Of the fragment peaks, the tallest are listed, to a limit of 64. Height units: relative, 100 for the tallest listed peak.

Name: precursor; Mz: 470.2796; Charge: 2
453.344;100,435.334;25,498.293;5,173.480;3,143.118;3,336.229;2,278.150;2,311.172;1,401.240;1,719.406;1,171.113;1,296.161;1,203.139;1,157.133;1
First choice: GLGLTPPTLA (0.90)
Mods: none; Elemental formula: C43H74N10O13; Calculated mass: 938.5437 Da; Error: +1.0 ppm; Cleavages seen: 4 of 9; Source protein: Angiogenin (ANG, P03950); Residues: 15-24
Peak annotations: 143.118 [a2], 171.113 [b2], 203.139 [y2], 401.240 [y4], 498.293 [y5], 719.406 [b8-H2O]

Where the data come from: Source species: Homo sapiens. The sample: run type: fraction series; strain: SK-N-MC expressing HLA-A*02:01; material: cells; health: Ewing sarcoma; treatment: untreated; extract: HLA class I peptides (bb7.2 immunoprecipitation); fraction: 2. The peptides were analyzed without enzymatic digestion. Recorded on Orbitrap Fusion.